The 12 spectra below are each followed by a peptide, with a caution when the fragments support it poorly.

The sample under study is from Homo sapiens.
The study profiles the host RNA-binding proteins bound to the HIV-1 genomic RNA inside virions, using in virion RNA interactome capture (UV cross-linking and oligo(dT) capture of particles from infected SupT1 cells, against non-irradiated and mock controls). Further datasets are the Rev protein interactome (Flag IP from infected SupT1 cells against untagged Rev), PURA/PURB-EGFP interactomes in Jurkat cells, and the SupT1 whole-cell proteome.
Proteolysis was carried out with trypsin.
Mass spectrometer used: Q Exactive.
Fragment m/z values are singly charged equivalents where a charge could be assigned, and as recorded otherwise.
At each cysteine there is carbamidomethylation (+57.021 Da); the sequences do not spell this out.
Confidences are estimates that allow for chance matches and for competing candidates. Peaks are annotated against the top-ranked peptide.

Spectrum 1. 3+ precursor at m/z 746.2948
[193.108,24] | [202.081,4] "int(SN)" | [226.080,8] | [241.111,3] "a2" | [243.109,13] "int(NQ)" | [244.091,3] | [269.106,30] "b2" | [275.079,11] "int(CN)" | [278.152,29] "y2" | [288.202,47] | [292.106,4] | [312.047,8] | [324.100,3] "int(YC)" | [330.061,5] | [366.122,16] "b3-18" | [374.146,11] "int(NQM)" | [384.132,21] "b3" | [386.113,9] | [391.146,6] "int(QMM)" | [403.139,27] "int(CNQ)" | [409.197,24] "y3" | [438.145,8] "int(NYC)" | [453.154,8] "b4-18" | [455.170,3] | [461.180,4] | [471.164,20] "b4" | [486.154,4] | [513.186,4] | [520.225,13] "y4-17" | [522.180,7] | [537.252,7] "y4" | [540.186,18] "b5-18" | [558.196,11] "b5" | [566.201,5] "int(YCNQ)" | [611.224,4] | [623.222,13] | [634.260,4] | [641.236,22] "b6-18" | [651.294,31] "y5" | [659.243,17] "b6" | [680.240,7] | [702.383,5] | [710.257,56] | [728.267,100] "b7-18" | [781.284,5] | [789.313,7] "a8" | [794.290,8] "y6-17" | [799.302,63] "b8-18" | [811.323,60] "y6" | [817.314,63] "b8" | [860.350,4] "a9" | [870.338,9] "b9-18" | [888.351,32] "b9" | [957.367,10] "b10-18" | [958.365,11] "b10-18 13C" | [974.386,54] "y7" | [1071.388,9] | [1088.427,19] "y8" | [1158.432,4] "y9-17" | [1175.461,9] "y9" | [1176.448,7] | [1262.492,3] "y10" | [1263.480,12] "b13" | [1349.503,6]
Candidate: HMDSSTSAASSSNYCNQMMK
ID confidence: confident, 99%

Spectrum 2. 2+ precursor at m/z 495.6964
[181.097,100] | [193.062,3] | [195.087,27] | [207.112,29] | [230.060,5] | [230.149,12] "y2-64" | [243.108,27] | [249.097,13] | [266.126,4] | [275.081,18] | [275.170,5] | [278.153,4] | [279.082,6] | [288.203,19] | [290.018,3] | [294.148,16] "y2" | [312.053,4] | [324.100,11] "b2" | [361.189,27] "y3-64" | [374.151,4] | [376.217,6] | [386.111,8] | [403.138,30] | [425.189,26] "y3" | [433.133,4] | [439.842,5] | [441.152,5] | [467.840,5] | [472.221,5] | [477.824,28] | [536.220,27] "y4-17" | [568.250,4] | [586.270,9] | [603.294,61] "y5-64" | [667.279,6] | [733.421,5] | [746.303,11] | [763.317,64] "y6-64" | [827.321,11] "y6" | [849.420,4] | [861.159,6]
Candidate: YCNQMM[Oxidation]K
ID confidence: tentative, 40%
Other possibilities: YCNQM[Oxidation]MK - doubtful, 35%
The peaks do not settle the modification site.

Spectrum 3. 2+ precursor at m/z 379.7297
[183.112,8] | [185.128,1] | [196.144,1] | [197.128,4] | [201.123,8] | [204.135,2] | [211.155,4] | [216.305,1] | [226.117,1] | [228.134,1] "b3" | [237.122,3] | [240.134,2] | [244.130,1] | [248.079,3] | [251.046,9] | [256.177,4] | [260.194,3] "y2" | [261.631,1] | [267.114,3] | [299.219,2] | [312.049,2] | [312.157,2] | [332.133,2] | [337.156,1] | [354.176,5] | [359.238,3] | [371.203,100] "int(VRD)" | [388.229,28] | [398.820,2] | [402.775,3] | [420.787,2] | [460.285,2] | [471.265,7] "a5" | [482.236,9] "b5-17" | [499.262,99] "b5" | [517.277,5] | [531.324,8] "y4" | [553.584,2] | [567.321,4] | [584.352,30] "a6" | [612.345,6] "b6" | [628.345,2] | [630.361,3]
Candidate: GAVRDLK
ID confidence: tentative, 60%

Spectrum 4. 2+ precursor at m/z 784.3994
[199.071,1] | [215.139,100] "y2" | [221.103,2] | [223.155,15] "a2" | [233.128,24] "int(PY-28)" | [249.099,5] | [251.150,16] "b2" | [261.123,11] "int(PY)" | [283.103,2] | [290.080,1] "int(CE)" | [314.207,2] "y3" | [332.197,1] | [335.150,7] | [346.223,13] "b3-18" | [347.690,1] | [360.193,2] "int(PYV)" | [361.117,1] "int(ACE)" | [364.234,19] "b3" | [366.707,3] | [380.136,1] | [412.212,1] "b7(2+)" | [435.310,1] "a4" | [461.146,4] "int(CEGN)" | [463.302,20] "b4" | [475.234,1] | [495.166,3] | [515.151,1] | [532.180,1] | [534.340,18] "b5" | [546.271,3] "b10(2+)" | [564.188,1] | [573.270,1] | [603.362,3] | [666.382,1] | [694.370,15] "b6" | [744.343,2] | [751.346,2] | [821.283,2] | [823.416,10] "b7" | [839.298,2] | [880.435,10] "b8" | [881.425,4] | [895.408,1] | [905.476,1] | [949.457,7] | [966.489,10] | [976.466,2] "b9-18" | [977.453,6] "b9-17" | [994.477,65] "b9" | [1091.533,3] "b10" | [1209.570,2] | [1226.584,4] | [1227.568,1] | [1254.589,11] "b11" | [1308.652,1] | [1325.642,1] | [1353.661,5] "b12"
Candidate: HIIVACEGNPYVPV
ID confidence: confident, 99%

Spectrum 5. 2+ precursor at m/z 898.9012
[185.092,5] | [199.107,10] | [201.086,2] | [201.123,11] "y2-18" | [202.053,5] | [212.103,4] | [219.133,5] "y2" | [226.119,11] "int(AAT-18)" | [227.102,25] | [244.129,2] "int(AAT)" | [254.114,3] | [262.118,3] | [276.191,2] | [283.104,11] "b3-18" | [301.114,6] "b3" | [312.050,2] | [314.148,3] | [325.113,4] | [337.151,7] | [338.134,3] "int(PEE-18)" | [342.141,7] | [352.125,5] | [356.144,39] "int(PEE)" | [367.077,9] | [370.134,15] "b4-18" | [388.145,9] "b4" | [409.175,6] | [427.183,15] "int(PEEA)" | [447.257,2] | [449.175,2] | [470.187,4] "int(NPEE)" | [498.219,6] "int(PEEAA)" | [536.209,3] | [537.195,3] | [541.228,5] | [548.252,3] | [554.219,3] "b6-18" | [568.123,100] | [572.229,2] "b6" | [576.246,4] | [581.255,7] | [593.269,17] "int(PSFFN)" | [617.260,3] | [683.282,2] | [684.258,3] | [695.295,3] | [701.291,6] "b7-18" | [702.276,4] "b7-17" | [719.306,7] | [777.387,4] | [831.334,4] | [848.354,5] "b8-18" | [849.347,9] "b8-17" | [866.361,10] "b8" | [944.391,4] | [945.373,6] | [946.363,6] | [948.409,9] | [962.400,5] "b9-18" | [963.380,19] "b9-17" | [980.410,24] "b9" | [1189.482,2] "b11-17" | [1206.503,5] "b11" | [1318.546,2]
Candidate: EGNSPSFFNPEEAATVT
ID confidence: confident, 99%

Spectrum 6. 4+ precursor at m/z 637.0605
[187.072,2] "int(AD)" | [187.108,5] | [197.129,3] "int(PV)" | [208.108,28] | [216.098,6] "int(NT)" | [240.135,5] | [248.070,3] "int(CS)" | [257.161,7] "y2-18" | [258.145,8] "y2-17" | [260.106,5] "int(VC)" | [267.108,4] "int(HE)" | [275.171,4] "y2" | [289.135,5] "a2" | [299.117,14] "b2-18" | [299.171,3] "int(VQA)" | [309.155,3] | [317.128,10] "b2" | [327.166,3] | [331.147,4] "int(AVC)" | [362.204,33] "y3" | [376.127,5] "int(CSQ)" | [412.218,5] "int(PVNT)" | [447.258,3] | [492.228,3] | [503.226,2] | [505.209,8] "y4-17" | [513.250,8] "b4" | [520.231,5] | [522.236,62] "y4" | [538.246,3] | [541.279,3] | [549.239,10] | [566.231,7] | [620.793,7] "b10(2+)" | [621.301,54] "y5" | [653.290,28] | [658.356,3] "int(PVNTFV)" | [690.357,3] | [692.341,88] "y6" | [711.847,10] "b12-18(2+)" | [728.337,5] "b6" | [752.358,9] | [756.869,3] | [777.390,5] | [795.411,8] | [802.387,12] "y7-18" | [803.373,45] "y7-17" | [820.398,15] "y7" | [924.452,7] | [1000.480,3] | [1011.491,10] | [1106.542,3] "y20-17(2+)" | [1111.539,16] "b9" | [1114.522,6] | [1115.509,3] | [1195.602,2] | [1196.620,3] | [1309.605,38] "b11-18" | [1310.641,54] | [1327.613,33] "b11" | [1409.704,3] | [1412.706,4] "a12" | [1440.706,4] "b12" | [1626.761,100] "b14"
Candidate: CK[Formyl]PVNTFVHESLADVQAVCSQK
ID confidence: tentative, 50%
Other possibilities: [Formyl]-CKPVNTFVHESLADVQAVCSQK - tentative, 40%
The peaks do not settle the modification site.

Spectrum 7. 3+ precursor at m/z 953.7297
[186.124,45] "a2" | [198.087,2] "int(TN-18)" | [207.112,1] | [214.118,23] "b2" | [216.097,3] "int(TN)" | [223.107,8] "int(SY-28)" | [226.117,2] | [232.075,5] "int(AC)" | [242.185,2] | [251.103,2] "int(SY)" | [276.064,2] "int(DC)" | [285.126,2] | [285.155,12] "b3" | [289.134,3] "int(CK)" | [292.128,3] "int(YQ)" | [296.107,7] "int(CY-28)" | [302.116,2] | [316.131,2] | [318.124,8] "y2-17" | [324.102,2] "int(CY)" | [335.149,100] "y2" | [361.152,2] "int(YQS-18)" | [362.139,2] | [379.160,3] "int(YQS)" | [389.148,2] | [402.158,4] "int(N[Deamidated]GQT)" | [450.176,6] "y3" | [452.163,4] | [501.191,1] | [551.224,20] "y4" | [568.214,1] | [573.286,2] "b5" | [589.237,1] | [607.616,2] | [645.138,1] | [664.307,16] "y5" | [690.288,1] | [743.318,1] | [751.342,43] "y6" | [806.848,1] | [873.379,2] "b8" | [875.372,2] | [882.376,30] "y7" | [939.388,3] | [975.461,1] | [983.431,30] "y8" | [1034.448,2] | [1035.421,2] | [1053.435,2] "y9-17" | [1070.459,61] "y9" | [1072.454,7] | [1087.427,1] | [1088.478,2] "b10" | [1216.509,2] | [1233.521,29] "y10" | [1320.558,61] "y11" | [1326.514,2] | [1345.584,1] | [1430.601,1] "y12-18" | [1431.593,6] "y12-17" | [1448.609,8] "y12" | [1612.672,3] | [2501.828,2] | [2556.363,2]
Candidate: NVACKN[Deamidated]GQTNCYQSYSTMSITDCR
ID confidence: leaning, 80%
Other possibilities: NVACKNGQ[Deamidated]TNCYQSYSTMSITDCR - doubtful, 5%

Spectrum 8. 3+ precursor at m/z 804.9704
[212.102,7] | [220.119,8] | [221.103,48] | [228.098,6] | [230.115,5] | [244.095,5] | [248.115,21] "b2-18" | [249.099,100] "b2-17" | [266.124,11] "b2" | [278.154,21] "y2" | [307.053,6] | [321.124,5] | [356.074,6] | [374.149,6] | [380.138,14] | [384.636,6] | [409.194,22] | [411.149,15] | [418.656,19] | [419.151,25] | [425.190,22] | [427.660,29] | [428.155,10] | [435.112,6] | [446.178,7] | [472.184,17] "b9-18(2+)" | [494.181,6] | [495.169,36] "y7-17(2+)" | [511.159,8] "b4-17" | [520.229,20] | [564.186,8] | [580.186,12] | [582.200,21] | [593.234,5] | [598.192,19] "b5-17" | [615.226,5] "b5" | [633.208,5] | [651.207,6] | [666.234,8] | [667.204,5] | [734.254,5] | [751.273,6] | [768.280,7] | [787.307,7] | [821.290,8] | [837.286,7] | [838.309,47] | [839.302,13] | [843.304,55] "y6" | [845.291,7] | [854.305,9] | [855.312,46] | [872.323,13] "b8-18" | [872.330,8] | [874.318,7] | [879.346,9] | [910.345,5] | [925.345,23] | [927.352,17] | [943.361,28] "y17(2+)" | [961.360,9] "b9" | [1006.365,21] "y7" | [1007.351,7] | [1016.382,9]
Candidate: QHM[Oxidation]DSSTSAASSSNYCNQM[Dioxidation]MK
ID confidence: doubtful, 30%

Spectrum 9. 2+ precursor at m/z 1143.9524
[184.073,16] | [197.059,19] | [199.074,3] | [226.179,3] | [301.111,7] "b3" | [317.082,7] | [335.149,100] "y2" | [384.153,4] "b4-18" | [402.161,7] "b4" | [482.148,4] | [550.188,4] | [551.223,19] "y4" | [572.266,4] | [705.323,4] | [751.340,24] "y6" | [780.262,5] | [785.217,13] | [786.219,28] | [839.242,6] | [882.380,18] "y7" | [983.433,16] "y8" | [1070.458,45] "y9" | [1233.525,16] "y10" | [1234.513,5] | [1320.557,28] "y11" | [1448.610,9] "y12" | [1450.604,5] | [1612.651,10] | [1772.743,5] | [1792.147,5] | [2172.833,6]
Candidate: N[Deamidated]GQTNCYQSYSTMSITDCR
ID confidence: fairly confident, 95%

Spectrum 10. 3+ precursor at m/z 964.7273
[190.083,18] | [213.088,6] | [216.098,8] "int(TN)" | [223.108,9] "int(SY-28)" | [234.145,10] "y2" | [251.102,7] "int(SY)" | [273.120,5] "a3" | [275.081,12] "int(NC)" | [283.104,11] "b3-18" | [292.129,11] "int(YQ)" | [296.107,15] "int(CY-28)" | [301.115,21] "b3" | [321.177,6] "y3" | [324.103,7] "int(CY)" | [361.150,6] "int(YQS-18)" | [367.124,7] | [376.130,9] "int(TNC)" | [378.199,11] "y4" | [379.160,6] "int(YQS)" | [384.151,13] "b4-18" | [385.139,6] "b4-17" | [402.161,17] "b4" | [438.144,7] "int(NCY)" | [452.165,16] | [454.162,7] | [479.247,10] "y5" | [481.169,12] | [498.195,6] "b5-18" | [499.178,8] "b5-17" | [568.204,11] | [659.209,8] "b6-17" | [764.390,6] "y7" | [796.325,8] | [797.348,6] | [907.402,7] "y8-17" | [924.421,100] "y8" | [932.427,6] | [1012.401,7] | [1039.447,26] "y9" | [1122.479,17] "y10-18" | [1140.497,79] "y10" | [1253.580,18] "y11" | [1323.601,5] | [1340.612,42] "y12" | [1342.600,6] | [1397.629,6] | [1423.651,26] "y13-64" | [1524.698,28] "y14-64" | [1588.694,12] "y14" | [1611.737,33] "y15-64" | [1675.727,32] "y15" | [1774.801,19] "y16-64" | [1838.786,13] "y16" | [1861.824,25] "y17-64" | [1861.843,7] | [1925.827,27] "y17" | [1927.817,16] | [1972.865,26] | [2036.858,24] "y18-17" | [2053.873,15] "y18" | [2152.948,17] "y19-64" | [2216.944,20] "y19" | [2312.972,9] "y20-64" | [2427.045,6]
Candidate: N[Deamidated]GQTNCYQSYSTM[Oxidation]SITDCRETGSSK
ID confidence: leaning, 80%
Other possibilities: NGQ[Deamidated]TNCYQSYSTM[Oxidation]SITDCRETGSSK - doubtful, 10%
The peaks do not settle the modification site.

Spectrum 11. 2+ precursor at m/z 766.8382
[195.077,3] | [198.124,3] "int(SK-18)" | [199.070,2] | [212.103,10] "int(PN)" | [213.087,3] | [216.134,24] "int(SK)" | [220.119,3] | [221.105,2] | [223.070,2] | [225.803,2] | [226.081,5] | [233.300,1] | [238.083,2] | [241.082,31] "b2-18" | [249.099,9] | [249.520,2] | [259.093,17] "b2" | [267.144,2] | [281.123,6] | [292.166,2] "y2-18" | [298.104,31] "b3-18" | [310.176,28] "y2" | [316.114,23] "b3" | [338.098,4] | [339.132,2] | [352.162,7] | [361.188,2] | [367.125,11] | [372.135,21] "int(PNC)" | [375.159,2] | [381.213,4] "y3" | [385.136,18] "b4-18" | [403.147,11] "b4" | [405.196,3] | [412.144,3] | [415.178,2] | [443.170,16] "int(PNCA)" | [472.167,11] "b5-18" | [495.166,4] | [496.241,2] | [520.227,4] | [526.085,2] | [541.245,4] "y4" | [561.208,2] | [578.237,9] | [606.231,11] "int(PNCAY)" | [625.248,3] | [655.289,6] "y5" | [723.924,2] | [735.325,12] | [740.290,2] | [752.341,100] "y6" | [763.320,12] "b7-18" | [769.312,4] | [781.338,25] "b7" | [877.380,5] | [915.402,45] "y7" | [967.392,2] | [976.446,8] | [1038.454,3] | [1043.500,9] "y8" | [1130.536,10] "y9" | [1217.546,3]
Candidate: [Formyl]-ETGSSKYPNCAYK
ID confidence: tentative, 60%
Other possibilities: ET[Formyl]GSSKYPNCAYK - doubtful, 30%
The peaks do not settle the modification site.

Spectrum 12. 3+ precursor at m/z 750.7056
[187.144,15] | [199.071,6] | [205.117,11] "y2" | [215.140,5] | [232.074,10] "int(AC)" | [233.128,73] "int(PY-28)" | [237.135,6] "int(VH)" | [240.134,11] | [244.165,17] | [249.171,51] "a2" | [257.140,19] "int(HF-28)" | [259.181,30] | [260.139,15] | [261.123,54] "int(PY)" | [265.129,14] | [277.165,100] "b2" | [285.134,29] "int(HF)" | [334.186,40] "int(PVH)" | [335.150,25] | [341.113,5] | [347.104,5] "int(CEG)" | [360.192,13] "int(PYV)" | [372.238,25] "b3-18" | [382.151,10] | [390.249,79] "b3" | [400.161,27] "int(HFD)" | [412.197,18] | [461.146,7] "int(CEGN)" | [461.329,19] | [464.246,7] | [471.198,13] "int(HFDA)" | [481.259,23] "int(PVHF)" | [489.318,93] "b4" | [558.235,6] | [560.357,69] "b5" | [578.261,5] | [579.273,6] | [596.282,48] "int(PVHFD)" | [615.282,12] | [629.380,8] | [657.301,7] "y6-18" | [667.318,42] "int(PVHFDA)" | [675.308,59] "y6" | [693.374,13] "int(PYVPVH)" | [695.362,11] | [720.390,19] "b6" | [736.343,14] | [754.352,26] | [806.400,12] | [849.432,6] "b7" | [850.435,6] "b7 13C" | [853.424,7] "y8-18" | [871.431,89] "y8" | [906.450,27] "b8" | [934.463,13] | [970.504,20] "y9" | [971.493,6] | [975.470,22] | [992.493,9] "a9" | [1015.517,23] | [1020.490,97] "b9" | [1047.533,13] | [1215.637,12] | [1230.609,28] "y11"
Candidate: [Delta:H(2)C(2)]-HIIVACEGNPYVPVHFDASV
ID confidence: fairly confident, 85%